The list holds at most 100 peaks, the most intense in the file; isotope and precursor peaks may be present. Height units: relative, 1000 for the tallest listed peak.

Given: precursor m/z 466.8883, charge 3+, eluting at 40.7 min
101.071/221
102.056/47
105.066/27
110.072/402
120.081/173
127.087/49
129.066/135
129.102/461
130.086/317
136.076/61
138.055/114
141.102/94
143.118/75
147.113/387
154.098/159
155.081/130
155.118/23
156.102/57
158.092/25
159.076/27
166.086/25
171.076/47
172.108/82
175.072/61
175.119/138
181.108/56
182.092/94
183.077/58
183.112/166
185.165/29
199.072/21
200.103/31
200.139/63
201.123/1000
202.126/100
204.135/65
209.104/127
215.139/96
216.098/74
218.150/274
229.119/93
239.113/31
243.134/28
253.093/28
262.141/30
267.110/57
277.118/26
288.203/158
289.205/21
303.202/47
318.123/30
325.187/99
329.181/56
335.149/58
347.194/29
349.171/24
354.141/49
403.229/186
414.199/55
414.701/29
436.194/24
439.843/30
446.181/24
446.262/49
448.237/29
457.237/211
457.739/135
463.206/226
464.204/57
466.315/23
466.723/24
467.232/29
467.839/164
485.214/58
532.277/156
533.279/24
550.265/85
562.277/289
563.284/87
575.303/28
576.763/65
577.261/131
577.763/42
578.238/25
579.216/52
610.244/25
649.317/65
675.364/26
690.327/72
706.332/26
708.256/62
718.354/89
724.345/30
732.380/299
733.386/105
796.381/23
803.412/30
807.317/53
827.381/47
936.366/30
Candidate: DLQSQHDEVEAK
Estimated confidence: 99%
PTMs: none
Explained intensity: 41%
Neutral mass: 1397.643 Da
What each peak is: 101.071 imm Q; 102.056 imm E; 110.072 imm H; 129.102 y1-H2O; 130.086 y1-NH3; 147.113 y1; 200.139 y2-H2O; 201.123 a2; 202.126 a2+i; 218.150 y2; 229.119 b2; 329.181 a3; 347.194 y3; 414.199 y7(2+); 414.701 y7(2+)+i; 446.262 y4; 575.303 y5; 576.763 y10-H2O(2+); 577.261 y10-NH3(2+); 577.763 y10-NH3(2+)+i; 690.327 y6; 807.317 b7-NH3; 827.381 y7; 936.366 b8-NH3
Likely interfering peptide: QAGLVQC(+57.02)R (2+, m/z 466.24): 175.119 y1; 200.103 b2; 335.149 y2; 463.206 y3; 562.277 y4; 675.364 y5; 732.380 y6

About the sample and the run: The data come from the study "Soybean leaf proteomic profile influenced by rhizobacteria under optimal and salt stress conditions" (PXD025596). The sample derives from Glycine max. The proteins underwent trypsin digestion. Recorded on Q Exactive HF.